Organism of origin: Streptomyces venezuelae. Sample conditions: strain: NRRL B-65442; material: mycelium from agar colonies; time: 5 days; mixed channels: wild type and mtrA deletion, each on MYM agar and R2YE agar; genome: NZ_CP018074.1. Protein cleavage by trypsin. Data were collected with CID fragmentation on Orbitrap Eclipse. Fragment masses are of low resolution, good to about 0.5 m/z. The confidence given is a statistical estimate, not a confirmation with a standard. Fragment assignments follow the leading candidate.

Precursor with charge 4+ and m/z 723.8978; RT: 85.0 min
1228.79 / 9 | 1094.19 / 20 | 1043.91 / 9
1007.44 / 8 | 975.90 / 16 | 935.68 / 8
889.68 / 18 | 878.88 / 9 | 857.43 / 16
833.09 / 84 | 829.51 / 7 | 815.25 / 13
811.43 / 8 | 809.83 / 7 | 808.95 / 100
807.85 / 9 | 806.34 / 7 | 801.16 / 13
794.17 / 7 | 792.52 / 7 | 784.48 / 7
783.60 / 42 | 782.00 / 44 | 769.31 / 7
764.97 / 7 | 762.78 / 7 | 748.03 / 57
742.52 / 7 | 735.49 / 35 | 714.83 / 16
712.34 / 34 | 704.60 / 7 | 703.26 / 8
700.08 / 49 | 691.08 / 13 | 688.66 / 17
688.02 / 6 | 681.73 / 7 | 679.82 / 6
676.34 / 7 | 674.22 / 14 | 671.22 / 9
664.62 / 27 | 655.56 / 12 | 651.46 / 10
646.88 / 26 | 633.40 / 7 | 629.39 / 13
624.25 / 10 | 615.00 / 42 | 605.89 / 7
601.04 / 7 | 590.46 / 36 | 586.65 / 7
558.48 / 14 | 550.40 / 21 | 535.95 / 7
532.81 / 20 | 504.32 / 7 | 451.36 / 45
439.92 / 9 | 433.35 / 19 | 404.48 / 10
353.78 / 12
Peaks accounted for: y3 2+ +VK(tmtpro)R 353.78 | y4 2+ +T 404.48 | y5 2+ +A 439.92 | y6 +E 1007.44 | y6 2+ 504.32 | y7 2+ +G 532.81 | y9 2+ +LD 646.88 | y10 2+ +M 712.34 | y11 2+ +A 748.03 | y12 2+ +A 783.60 | y13 2+ +V 833.09 | y14 2+ +I 889.68 | y16 2+ +GD 975.90 | b1 +(tmtpro)-Q 433.35 | b3 +PV 629.39 | b5 +AE 829.51 | b8 2+ +NGD 558.48 | b9 +I 1228.79 | b9 2+ 615.00 | b11 2+ +VA 700.08 | b12 2+ +A 735.49 | b13 2+ +M 801.16 | b14 2+ +L 857.43 | b18 2+ 1043.91 | b19 2+ +T 1094.19 | b5-H2O 811.43 | b11-H2O 2+ 691.08 | y8 2+ or y2-NH3 590.46
Top hit: (tmtpro)-QPVAENGDIVAAMLDGEATVK(tmtpro)R
P(correct): 99%
Modified residues: a TMTpro tag on the N-terminus and a TMTpro tag on K21; Molecular formula: C112[13C]14H212N30[15N]4O40S; Theoretical neutral mass: 2891.5672 Da; Precursor error: -1.8 ppm; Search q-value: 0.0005; Source protein: LexA repressor (lexA, A0A5P2DPP5); Location: 205-226; Observed mass: 2891.562 Da